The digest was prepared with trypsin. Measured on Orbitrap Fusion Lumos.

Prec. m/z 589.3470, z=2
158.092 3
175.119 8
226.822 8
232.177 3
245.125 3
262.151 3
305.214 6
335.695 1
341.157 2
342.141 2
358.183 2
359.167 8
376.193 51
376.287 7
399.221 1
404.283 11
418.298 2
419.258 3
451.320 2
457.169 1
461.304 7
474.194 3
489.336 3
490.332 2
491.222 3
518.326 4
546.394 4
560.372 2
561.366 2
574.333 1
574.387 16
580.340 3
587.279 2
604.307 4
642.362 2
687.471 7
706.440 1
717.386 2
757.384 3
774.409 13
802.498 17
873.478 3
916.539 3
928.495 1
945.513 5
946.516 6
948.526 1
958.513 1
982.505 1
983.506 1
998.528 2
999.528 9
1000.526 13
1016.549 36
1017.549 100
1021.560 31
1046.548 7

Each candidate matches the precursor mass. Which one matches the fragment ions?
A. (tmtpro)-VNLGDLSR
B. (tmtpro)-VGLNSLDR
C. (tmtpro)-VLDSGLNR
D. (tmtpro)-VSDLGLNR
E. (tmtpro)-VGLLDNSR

(tmtpro)-VGLLDNSR, choice E. Count the b and y ions that match: 6 for A, 7 for B, 3 for C, 3 for D and 13 for E.

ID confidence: 0.99
Fragment ions:
158.092	y1-NH3
175.119	y1
245.125	y2-NH3
262.151	y2
305.214	tag ion
358.183	y3-H2O
359.167	y3-NH3
376.193	y3
376.287	a1
399.221	int GLLD
404.283	b1
461.304	b2
474.194	y4-NH3
491.222	y4
546.394	a3
574.387	b3
580.340	prec-H2O²⁺
587.279	y5-NH3
604.307	y5
687.471	b4
717.386	y6
757.384	y7-NH3
774.409	y7
802.498	b5
916.539	b6